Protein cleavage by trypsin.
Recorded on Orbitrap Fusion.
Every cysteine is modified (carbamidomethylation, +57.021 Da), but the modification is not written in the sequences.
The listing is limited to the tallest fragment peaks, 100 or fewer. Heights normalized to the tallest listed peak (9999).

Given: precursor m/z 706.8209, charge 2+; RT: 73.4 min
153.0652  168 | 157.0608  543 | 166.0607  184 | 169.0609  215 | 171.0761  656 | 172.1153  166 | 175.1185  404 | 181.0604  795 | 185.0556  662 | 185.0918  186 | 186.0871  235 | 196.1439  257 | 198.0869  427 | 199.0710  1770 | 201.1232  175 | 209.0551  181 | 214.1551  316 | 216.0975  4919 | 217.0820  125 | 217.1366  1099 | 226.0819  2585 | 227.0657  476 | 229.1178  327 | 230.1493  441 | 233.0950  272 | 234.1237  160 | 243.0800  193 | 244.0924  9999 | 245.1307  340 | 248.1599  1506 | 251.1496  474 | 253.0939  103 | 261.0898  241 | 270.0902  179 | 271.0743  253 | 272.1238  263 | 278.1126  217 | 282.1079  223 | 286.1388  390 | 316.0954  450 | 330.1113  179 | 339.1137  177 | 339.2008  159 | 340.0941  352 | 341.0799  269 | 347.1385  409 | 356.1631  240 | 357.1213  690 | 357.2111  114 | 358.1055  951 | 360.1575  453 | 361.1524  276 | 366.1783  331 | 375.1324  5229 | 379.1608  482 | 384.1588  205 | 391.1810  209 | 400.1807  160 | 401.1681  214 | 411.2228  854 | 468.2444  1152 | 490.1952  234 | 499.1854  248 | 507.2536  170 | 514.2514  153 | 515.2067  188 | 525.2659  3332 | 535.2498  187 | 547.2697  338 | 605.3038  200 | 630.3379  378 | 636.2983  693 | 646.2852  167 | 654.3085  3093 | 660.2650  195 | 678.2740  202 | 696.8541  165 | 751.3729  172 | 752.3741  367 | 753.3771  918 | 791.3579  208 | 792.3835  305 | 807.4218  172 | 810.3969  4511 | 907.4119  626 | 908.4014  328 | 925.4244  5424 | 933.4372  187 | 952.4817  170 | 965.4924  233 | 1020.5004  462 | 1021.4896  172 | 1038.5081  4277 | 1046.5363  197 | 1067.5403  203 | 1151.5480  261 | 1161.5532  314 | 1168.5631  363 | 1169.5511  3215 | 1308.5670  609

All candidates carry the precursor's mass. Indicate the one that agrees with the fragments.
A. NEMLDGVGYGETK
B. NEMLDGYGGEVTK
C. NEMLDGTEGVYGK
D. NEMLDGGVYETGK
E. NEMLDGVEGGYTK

Option E: NEMLDGVEGGYTK.

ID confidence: very strong
Identified fragments: internal-LD-CO = 201.1232; a2 = 216.0975; internal-ML-CO = 217.1366; b2-H2O = 226.0819; b2-NH3 = 227.0657; internal-LD = 229.1178; y2-H2O = 230.1493; internal-EM-CO = 233.0950; internal-EM-H2O = 243.0800; b2 = 244.0924; internal-ML = 245.1307; y2 = 248.1599; internal-EM = 261.0898; internal-DGV = 272.1238; internal-GGY = 278.1126; internal-LDG = 286.1388; a3 = 347.1385; b3-H2O = 357.1213; b3-NH3 = 358.1055; internal-MLD = 360.1575; b3 = 375.1324; internal-GGYT = 379.1608; internal-DGVE = 401.1681; y3 = 411.2228; y4 = 468.2444; y5-H2O = 507.2536; y5 = 525.2659; y6-H2O = 636.2983; y6 = 654.3085; b6 = 660.2650; y7 = 753.3771; y8-H2O = 792.3835; y8 = 810.3969; y9-H2O = 907.4119; y9-NH3 = 908.4014; y9 = 925.4244; y10-H2O = 1020.5004; y10-NH3 = 1021.4896; y10 = 1038.5081; y11-H2O = 1151.5480; y11 = 1169.5511